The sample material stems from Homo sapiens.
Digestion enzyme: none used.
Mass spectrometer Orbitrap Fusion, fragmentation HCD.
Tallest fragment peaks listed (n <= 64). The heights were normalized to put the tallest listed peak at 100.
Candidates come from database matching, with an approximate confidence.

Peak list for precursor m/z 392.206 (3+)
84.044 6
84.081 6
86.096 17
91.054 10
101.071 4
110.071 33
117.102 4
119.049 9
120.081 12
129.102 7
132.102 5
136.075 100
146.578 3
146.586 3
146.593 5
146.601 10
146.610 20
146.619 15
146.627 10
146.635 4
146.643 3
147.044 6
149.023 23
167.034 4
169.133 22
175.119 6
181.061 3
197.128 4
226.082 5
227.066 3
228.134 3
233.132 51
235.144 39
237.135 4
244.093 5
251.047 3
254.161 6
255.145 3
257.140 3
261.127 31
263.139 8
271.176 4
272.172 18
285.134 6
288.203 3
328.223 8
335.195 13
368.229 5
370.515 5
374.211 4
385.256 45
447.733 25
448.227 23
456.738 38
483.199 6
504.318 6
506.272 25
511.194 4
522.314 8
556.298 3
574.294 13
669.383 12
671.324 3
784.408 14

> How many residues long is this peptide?
A total of 9 residues.

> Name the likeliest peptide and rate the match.
YVQDFHPRL
How sure: confident

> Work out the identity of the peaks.
84.044 -> immonium Q-NH3, 86.096 -> immonium L/I, 101.071 -> immonium Q, 110.071 -> immonium H, 120.081 -> immonium F, 132.102 -> y1+, 136.075 -> immonium Y, 228.134 -> internal VQ, 235.144 -> a2+, 244.093 -> internal QD, 254.161 -> internal PR, 257.140 -> internal FH-CO, 263.139 -> b2+, 271.176 -> y2-NH3+, 285.134 -> internal FH, 288.203 -> y2+, 335.195 -> y5++, 368.229 -> y3-NH3+, 385.256 -> y3+, 447.733 -> y7-H2O++, 448.227 -> y7-NH3++, 456.738 -> y7++, 506.272 -> y8++, 522.314 -> y4+, 669.383 -> y5+, 784.408 -> y6+

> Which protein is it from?
Protein SCO2 homolog, mitochondrial (SCO2, O43819), residues 180 to 188.

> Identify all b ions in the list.
b2.

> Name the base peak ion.
At m/z 136.075: immonium Y, corresponding to the immonium ion of tyrosine.